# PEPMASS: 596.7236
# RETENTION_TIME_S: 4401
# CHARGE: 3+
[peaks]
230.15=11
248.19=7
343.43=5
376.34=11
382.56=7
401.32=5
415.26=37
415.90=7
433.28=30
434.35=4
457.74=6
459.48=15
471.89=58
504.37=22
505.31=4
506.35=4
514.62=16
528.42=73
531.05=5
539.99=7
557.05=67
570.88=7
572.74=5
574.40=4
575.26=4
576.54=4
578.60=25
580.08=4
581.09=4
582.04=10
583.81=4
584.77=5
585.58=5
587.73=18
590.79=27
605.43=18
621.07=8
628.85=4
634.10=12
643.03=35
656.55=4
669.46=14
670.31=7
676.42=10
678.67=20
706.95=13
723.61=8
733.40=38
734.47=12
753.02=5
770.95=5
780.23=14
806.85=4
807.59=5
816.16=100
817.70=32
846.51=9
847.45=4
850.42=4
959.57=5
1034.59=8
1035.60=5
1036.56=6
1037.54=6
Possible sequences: {"[TMT6plex]-LK[TMT6plex]ELIGATAGK[TMT6plex]": "high"}
Modifications: a TMT 6/10/11-plex tag on the N-terminus, a TMT 6/10/11-plex tag on K2 and a TMT 6/10/11-plex tag on K11; Backbone bonds with an ion: 9 of 10; Neutral mass: 1787.149 Da
Assignments: [(376.34, "y(1)+"), (415.26, "y(2)-H2O+ or b(3)++"), (433.28, "y(2)+"), (434.35, "y(2)+ isotope"), (471.89, "b(4)++"), (504.37, "y(3)+"), (505.31, "y(3)+ isotope"), (528.42, "b(5)++"), (557.05, "b(6)++"), (590.79, "parent-H2O+++"), (605.43, "y(4)+"), (634.10, "b(8)-H2O++"), (643.03, "b(8)++"), (669.46, "b(9)-H2O++"), (676.42, "y(5)+"), (678.67, "b(9)++"), (706.95, "b(10)++"), (723.61, "y(10)++"), (733.40, "y(6)+"), (734.47, "y(6)+ isotope"), (846.51, "y(7)+"), (847.45, "y(7)+ isotope"), (959.57, "y(8)+")]

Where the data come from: The sample comes from Homo sapiens. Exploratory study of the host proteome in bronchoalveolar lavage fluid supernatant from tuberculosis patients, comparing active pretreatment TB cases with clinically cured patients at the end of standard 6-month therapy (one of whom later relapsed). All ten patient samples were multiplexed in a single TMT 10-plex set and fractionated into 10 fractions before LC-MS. BALF supernatant filtered, concentrated, albumin/IgG depleted, acetone precipitated, FASP trypsin digestion, TMT 10-plex labelling, pooled, C18 StageTip high-pH fractionation (10 fractions); nanoLC C18, Orbitrap Fusion Lumos, positive DDA SPS-MS3. Experimental condition: material: bronchoalveolar lavage fluid supernatant; mixed groups: active TB pretreatment and end of treatment in one TMT set; extract: albumin and IgG depleted, C18 StageTip fractionated peptides; fraction: fraction 9. Proteins were subjected to digestion with trypsin. Instrument: Orbitrap Fusion Lumos (fragmentation by CID). The fragment scans are low resolution (about ±0.5 m/z).